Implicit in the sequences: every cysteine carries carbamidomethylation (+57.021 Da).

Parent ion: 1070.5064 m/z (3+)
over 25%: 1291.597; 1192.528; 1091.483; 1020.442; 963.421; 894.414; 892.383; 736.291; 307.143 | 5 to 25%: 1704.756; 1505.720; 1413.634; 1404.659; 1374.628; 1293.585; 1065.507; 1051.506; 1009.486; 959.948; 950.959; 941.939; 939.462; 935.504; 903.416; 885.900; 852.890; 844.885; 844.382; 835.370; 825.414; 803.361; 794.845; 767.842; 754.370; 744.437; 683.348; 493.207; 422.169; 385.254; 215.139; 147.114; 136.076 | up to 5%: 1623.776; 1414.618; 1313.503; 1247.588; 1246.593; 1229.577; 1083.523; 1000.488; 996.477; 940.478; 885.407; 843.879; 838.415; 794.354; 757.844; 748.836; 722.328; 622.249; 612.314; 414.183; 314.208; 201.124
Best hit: TPLHYAAANGSYQCAVTLVTAGAGVNEADCK
Certainty: 0.99
Mods: only the fixed ones
Precursor mass error: +1.8 ppm
Bond coverage: 25 of 30
Protein match: Serine/threonine-protein phosphatase 6 regulatory ankyrin repeat subunit C (ANKRD52, Q8NB46)
Position in protein: 458-488
Measured neutral mass: 3208.497 Da
Marked peaks: 1020.442: y10; 892.383: y8; 1192.528: y12; 1091.483: y11; 894.414: b17-H2O²⁺; 1291.597: y13; 736.291: y6; 307.143: y2; 963.421: y9; 493.207: y4; 852.890: b16²⁺; 422.169: y3; 1505.720: y15; 136.076: imm. Y; 794.845: b15-NH3²⁺; 803.361: b15²⁺; 835.370: y7; 950.959: b18-H2O²⁺; 903.416: b17²⁺; 844.885: b16-NH3²⁺+i; 1009.486: b19²⁺; 959.948: b18²⁺; 1404.659: y14; 844.382: b16-NH3²⁺; 767.842: b14²⁺; 825.414: b8; 215.139: TL internal; 683.348: b6; 1051.506: b20-NH3²⁺; 1374.628: b13; 1065.507: b11-H2O; 1704.756: b16; 939.462: b9; 147.114: y1; 843.879: b16-H2O²⁺; 1000.488: b19-H2O²⁺; 622.249: y5; 996.477: b10; 314.208: VTL internal; 612.314: b5; 1083.523: b11; 1229.577: b12-NH3; 201.124: VT internal; 1247.588: b12+i; 794.354: b15-H2O²⁺; 838.415: y17²⁺; 1246.593: b12

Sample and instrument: Sample origin: Homo sapiens. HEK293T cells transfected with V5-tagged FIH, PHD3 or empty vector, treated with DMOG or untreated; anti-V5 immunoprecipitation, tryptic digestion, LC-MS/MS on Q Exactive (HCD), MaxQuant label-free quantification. Sample details: strain: HEK293T; medium: DMEM with 10% fetal calf serum and 2 mM glutamine; method: Q Exactive, HCD, label-free. The proteins had been digested by trypsin. Dissociation method: HCD.